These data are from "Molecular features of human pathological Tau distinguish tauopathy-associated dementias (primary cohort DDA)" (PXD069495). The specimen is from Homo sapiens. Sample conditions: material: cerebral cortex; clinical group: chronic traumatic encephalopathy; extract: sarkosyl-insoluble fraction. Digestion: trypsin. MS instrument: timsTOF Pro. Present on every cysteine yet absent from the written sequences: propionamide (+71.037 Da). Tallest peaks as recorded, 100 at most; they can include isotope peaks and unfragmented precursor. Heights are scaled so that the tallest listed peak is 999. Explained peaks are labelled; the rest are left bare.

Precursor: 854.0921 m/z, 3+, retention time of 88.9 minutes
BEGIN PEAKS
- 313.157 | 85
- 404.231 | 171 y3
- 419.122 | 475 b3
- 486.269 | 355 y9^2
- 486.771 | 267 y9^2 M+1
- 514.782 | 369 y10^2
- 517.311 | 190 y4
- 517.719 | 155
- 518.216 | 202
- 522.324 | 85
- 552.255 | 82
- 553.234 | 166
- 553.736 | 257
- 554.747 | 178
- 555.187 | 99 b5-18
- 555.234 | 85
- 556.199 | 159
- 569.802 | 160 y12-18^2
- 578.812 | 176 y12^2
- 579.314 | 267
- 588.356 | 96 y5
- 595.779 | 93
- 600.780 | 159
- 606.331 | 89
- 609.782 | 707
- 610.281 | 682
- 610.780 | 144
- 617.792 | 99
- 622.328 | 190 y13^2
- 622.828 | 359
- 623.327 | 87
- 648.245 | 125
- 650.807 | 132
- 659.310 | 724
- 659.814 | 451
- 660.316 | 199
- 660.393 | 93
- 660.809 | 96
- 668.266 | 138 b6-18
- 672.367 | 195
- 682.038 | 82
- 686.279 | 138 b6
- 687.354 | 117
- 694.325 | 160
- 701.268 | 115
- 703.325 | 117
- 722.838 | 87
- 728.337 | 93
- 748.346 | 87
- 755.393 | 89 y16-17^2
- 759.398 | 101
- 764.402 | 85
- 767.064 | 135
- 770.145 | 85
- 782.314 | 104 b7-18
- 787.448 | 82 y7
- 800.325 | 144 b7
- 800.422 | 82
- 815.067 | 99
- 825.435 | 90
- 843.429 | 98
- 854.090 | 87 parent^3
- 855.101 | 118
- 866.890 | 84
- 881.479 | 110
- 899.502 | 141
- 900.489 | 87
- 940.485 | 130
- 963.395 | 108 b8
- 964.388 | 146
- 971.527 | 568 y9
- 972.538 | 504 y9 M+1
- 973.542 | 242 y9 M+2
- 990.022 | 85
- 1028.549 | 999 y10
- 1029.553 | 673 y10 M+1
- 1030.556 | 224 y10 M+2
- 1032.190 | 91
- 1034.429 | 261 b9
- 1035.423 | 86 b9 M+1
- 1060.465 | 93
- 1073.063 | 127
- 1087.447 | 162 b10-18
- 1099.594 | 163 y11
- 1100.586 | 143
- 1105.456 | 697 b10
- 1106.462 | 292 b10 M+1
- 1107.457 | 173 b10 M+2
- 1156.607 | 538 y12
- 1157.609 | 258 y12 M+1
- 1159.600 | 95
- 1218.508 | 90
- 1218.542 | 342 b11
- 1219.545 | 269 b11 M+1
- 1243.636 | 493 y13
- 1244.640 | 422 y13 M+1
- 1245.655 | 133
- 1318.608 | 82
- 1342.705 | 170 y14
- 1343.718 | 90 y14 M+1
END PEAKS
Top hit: EDCPGLNYAALVSGAGPSQAALWAK - 99%
Mods: only the fixed ones; Monoisotopic mass: 2559.2428 Da; Precursor error: +4.6 ppm; Backbone bonds with an ion: 16 of 24; Source protein: Nicotinate-nucleotide pyrophosphorylase [carboxylating] (QPRT, Q15274); Taxon: Homo sapiens; Precursor neutral mass: 2559.254 Da; Order taken from the database: E1-C3, P4-L6, P17-S18, Q19-A20, W23-K25